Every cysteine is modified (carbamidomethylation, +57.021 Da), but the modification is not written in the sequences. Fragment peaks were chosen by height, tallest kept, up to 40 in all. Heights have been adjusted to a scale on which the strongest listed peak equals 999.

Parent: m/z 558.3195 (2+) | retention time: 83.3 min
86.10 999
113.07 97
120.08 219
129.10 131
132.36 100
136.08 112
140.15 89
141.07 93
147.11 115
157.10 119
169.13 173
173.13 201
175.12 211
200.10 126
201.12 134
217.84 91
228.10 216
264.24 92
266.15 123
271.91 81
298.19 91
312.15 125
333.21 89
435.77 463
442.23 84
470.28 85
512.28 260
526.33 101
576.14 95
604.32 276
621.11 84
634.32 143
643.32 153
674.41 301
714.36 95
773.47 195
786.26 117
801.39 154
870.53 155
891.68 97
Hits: {"GTSPVDILSVK": "99%"}
Chemical formula: C49H86N12O17 | Precursor mass error: +0.9 ppm | Bond coverage: 5 of 10 | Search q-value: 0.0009
Annotation: 86.10 is L/I immonium, 129.10 is y1-H2O, 141.07 is b2-H2O, 147.11 is y1, 173.13 is int(LS-CO), 201.12 is int(LS), 228.10 is b3-H2O, 312.15 is int(PVD), 333.21 is y3, 435.77 is y8^2+, 442.23 is b5, 470.28 is y9-H2O^2+, 674.41 is y6, 773.47 is y7, 870.53 is y8

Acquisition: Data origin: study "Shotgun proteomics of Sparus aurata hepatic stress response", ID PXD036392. Taxon: Sparus aurata. Sample details: material: liver; trial: overcrowding; time: 54 days. Digestion: trypsin. Data were collected on Q Exactive.